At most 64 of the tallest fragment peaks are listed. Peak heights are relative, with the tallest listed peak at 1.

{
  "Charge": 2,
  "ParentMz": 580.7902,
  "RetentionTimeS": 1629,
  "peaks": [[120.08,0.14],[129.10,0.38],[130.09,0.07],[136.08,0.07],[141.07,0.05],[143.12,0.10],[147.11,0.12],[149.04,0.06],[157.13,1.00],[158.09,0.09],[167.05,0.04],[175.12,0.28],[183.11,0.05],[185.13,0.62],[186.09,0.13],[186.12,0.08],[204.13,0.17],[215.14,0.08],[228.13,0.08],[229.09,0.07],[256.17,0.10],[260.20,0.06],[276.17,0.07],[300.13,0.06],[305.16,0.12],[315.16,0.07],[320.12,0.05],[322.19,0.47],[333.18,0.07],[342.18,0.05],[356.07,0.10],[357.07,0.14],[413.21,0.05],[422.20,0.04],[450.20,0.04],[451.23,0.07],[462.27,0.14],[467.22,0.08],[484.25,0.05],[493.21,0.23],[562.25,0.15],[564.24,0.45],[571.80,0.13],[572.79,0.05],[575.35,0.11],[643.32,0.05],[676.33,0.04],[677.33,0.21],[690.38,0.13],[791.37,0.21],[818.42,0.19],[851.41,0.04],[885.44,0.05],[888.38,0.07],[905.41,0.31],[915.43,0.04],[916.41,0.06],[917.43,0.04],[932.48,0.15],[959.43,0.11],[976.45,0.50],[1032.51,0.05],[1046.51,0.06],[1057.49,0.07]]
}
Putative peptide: ALANNLAC(+57.02)Q(+0.98)GK - near certain, 99%
Chemical formula: C47H81N15O17S
Precursor error: +0.2 ppm
Bond coverage: 9 of 10
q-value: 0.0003
Observed mass: 1159.566 Da
Order not fixed by the main ion series: A1-L2
Identified fragments: 129.10 = y1-H2O | 130.09 = y1-NH3 | 147.11 = y1 | 157.13 = a2 | 158.09 = internal AN-CO | 185.13 = b2 | 186.09 = internal AN | 186.12 = y2-H2O | 204.13 = y2 | 228.13 = internal NL | 229.09 = internal NN | 256.17 = b3 | 300.13 = internal ANN | 315.16 = y3-H2O | 333.18 = y3 | 342.18 = internal NNL | 413.21 = internal LANN | 467.22 = b5-NH3 | 484.25 = b5 | 493.21 = y4 | 564.24 = y5 | 677.33 = y6 | 791.37 = y7 | 888.38 = y8-NH3 | 905.41 = y8 | 959.43 = y9-NH3 | 976.45 = y9

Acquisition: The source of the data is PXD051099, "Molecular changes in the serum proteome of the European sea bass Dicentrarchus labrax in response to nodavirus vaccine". Sample origin: Dicentrarchus labrax. Peptides were generated by digestion with trypsin. MS instrument: Orbitrap Exploris 480.